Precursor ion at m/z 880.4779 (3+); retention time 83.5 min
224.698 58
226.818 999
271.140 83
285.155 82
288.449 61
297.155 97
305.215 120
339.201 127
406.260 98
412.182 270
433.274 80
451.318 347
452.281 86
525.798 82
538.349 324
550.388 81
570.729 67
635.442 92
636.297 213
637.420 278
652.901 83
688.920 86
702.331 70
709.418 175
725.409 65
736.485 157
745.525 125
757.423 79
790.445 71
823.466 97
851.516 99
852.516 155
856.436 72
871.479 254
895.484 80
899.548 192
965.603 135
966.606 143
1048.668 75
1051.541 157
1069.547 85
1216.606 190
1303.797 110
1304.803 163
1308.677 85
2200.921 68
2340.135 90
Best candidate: (tmtpro)-TFGVGESSFPAQDIYVVSK(tmtpro)
ID confidence: confident, 99%
Modifications: a TMTpro tag on the N-terminus and a TMTpro tag on K19
Chemical formula: C109[13C]14H189N23[15N]4O36
Theoretical neutral mass: 2638.4140 Da
Precursor error: -0.8 ppm
Share of listed intensity explained: 38%
Cleavages seen: 10 of 18
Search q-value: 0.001
Source protein: Uncharacterized protein (Bd3554, Q6MHI8)
Stretches of unproven order: F2-V4, G5-E6, P10-I14
Fragment annotation: y1 = 451.318 | y2 = 538.349 | y3 = 637.420 | int. PAQD = 412.182 | y5 = 899.548 | b9 = 1216.606 | b4 = 709.418 | y4 = 736.485 | b8-H2O = 1051.541 | whole tag = 305.215 | b1 = 406.260 | int. PAQ = 297.155 | b8 = 1069.547 | b6 = 895.484

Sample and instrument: The sample is from Bdellovibrio bacteriovorus HD100. Sample conditions: strain: HD100 and K-12 MG1655; material: cell pellet; genotype: wild type; medium: Ca/HEPES buffer. enzyme=trypsin. MS used: Orbitrap Fusion Lumos.